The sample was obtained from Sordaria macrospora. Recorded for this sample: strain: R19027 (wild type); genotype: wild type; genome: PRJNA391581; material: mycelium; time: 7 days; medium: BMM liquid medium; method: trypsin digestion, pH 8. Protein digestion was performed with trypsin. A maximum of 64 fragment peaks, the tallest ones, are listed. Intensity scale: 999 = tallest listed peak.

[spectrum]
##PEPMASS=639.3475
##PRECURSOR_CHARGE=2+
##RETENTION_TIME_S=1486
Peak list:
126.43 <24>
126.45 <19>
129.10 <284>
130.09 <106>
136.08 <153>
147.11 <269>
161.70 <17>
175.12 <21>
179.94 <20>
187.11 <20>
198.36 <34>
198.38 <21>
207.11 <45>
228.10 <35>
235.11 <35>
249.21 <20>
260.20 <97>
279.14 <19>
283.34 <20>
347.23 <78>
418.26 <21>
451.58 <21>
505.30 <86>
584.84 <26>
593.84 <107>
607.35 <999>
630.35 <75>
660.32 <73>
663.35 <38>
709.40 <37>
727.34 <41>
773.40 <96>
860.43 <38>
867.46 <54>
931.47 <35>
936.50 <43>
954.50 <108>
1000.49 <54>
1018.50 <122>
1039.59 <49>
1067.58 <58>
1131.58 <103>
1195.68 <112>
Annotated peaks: 147.11 is y1, 260.20 is y2, 347.23 is y3, 418.26 is y4, 505.30 is y5, 660.32 is b5, 773.40 is b6, 860.43 is b7, 931.47 is b8, 1018.50 is b9, 1131.58 is b10, 129.10 is y1-H2O, 130.09 is y1-NH3, 709.40 is b6-CH4SO, 867.46 is b8-CH4SO, 954.50 is b9-CH4SO, 1000.49 is b9-H2O, 1067.58 is b10-CH4SO, 607.35 is precursor-CH4SO^2+, 630.35 is precursor-H2O^2+
Likeliest peptide: M[Oxidation]RENLISASLK [very high]
PTMs: oxidation on M1
Chemical formula: C53H96N16O18S
Explained intensity: 75%
Protein: Dihydroneopterin aldolase/epimerase domain-containing protein (SMACR_04808, A0A8S8ZRG6)
Protein positions: 178-188